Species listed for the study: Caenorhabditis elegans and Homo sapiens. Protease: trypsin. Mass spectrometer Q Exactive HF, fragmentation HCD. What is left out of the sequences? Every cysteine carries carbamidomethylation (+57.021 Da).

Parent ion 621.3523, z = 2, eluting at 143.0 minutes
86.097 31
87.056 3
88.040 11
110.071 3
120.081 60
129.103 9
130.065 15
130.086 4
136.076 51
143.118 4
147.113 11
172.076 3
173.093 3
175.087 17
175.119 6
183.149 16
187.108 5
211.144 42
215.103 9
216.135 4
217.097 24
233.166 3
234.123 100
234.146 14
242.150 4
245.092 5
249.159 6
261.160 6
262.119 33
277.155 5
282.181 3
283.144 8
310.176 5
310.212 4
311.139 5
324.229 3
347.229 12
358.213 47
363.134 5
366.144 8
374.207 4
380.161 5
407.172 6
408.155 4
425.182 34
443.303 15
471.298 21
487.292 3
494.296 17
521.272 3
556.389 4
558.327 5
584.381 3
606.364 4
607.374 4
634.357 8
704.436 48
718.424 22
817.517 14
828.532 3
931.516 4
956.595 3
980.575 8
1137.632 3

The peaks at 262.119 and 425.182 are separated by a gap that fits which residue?
The residue matching the gap of 163.063 is tyrosine (Y), residue mass 163.063.

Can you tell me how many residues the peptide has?
Peptide length = 10 residues.

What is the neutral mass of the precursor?
1240.690 Da, found by subtracting 1.00728 from the m/z and multiplying the difference by 2.

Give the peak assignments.
y1+ (147.113), y2+ (234.146), y3+ (347.229), y4+ (494.296), y5+ (607.374), y6+ (704.436), y7+ (817.517), y8+ (980.575), b2+ (262.119), b3+ (425.182), y1-H2O+ (129.103), y1-NH3+ (130.086), y2-H2O+ (216.135), b2-NH3+ (245.092), b3-H2O+ (407.172), b3-NH3+ (408.155), a1+ (87.056), a2+ (234.123), internal LP-CO (183.149), internal LP (211.144), internal LF-CO (233.166), internal YL-CO (249.159), internal LF (261.160), internal YL (277.155), internal FY-CO (283.144), internal FY (311.139), internal LPL (324.229), internal PLF (358.213), internal YLP (374.207), internal LPLF (471.298), internal YLPL (487.292), internal FYLP (521.272), internal PLFIS (558.327), imm. L/I (86.097), imm. F (120.081), imm. Y (136.076)

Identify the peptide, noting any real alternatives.
NFYLPLFISK, probability 0.99

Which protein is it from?
AP-2 complex subunit alpha (apa-2, Q22601, Caenorhabditis elegans), residues 802 to 811.

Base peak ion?
The ion observed at m/z 234.123 is a2+. It represents the first 2 residues (NF), charge 1+, minus CO.